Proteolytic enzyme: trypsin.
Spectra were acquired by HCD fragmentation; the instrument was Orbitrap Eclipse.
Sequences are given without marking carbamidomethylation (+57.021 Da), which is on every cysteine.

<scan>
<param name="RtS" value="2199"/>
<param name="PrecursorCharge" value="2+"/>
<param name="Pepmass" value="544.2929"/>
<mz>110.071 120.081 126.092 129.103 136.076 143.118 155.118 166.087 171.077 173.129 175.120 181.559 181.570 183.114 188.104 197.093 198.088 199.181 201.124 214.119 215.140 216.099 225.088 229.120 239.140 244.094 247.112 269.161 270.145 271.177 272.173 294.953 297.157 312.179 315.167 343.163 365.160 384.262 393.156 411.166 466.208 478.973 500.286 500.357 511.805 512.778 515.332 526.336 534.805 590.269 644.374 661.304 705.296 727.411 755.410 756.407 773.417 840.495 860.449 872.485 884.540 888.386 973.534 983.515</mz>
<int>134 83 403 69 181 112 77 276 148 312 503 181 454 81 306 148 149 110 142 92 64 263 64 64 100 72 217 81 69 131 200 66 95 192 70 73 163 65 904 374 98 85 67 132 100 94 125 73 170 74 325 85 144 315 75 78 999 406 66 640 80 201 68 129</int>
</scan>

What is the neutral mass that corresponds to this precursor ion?
(m/z − 1.00728) × 2 = 1086.571 Da.

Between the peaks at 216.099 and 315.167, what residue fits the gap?
The peaks are 99.068 apart, matching valine (V) with residue mass 99.068.

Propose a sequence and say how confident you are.
NTVEENILR
Estimated confidence: 0.99
Also possible: none close

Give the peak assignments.
| m/z | ion |
|---|---|
| 773.417 | y6 |
| 872.485 | y7 |
| 175.120 | y1 |
| 644.374 | y5 |
| 188.104 | a2 |
| 216.099 | b2 |
| 198.088 | b2-H2O |
| 271.177 | y2-NH3 |
| 515.332 | y4 |
| 297.157 | b3-H2O |
| 755.410 | y6-H2O |
| 315.167 | b3 |
| 973.534 | y8 |
| 384.262 | y3-NH3 |